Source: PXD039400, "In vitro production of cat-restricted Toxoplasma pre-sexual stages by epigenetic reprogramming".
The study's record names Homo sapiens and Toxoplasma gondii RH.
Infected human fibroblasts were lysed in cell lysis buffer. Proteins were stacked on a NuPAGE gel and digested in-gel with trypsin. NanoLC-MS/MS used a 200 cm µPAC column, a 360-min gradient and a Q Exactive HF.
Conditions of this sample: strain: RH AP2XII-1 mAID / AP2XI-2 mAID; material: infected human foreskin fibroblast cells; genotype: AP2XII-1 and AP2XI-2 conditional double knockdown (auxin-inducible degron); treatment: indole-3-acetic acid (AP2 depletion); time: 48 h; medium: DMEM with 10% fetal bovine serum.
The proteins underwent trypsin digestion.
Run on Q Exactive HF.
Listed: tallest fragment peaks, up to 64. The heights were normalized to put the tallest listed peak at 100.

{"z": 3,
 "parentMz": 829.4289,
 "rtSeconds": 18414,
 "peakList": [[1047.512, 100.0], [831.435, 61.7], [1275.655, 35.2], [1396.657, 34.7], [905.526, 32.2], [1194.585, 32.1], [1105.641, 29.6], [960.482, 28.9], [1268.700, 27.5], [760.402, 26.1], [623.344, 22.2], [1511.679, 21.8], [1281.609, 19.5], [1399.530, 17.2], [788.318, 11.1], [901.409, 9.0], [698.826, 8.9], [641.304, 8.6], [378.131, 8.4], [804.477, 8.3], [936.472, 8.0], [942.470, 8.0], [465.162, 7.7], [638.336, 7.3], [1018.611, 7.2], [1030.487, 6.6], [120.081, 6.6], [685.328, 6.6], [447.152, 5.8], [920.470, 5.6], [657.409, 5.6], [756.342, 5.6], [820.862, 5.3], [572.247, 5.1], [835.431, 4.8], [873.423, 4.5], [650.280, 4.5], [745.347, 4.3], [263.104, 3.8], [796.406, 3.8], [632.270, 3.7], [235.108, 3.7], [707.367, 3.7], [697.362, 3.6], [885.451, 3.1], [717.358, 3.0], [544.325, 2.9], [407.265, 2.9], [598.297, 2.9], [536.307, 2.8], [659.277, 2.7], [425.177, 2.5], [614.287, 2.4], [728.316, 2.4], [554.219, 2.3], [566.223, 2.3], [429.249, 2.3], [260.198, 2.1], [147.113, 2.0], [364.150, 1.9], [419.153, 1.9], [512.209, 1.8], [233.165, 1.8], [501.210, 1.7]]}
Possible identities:
1. QFDSATLQQAQYSLTFLQALGR | probable
Chemical formula: C111H172N30O35
Theoretical neutral mass: 2485.2601 Da
Error: +1.9 ppm
Share of listed intensity explained: 18%
Bonds covered: 8 of 21
Observed mass: 2485.265 Da
Fragment assignments: 905.526 y8+ | 1105.641 y10+ | 1268.700 y11+ | 804.477 y7+ | 1018.611 y9+ | 120.081 immonium F | 657.409 y6+ | 873.423 b8-H2O+ | 650.280 b6+ | 632.270 b6-H2O+ | 544.325 y5+